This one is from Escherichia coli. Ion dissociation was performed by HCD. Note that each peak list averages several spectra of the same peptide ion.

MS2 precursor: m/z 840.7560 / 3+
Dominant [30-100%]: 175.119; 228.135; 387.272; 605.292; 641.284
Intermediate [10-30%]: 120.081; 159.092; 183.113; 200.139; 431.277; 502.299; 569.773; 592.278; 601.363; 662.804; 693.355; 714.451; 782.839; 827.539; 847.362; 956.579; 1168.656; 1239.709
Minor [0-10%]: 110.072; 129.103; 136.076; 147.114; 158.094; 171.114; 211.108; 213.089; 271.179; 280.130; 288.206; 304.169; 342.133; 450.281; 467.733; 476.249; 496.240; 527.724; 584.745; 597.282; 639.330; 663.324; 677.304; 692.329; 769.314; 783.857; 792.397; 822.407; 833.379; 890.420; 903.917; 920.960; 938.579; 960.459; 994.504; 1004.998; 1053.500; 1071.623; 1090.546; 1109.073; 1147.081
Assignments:
* 175.119 = y1 +R
* 288.206 = y2 +I
* 387.272 = y3 +V
* 502.299 = y4 +D
* 601.363 = y5 +V
* 714.451 = y6 +L
* 827.539 = y7 +I
* 956.579 = y8 +E
* 1071.623 = y9 +D
* 1168.656 = y10 +P
* 1239.709 = y11 +A
* 920.960 = y16^2
* 1004.998 = y18^2 +PA
* 1090.546 = y20^2 +GN
* 1147.081 = y21^2 +I
* 228.135 = b2 +LN
* 158.094 = y1-17
* 271.179 = y2-17
* 938.579 = y8-18
* 1053.500 = y19-17^2
* 211.108 = b2-17
* 200.139 = a2
* 171.114 = int IG
* 213.089 = int PD
* 342.133 = int PDE
* 120.081 = immonium F
What it could be:
* LNIGNPAPFGFDAPDEILVDVIR with a potassium ion in place of a proton (+37.956 Da) (unlocalised) (99%)
Source protein: Glutamate-pyruvate aminotransferase AlaA (alaA, P0A959)